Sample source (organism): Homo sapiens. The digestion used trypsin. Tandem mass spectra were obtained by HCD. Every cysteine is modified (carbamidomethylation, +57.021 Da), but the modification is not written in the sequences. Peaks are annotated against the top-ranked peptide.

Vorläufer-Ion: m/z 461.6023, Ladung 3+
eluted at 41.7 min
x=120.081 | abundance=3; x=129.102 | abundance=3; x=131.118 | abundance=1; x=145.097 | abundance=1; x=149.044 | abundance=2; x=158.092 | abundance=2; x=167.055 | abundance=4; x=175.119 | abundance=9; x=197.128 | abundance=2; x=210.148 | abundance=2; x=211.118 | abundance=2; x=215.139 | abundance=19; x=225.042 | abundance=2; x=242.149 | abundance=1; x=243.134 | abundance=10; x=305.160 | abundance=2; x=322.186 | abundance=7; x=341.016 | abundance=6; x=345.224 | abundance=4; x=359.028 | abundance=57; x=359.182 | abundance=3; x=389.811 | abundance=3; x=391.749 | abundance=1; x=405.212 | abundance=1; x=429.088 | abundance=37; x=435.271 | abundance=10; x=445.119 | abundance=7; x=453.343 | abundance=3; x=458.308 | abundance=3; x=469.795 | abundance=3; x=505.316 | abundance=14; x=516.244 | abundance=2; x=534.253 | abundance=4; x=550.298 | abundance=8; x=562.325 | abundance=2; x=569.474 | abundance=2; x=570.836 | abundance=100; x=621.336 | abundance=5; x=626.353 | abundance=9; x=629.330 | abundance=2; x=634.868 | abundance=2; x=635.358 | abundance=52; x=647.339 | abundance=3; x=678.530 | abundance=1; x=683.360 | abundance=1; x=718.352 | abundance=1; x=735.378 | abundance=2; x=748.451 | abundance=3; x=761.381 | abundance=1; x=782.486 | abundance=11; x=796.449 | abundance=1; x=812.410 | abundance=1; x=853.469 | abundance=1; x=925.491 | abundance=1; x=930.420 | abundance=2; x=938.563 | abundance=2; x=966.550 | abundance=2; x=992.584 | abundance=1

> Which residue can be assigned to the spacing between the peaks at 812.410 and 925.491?
Spacing 113.081 -> leucine or isoleucine (L/I), residue mass 113.084.

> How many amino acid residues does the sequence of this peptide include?
Residues: 12.

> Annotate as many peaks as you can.
175.119: y1 +R | 345.224: y3 +GL | 458.308: y4 +L | 782.486: y7 +PNI | 391.749: y7(2+) | 469.795: y8(2+) +R | 505.316: y9(2+) +A | 570.836: y10(2+) +M | 635.358: y11(2+) +Q[Deamidated] | 243.134: b2 +LQ[Deamidated] | 812.410: b7 | 925.491: b8 +I | 158.092: y1-NH3 | 562.325: y10-NH3(2+) | 215.139: a2

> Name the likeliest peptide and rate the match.
LQ[Deamidated]MARPNILGLR - 99%

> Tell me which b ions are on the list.
b2, b7 and b8.

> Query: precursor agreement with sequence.
By calculation the m/z is 461.6027, which means an error of -1.0 ppm.

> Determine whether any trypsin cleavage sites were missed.
None present.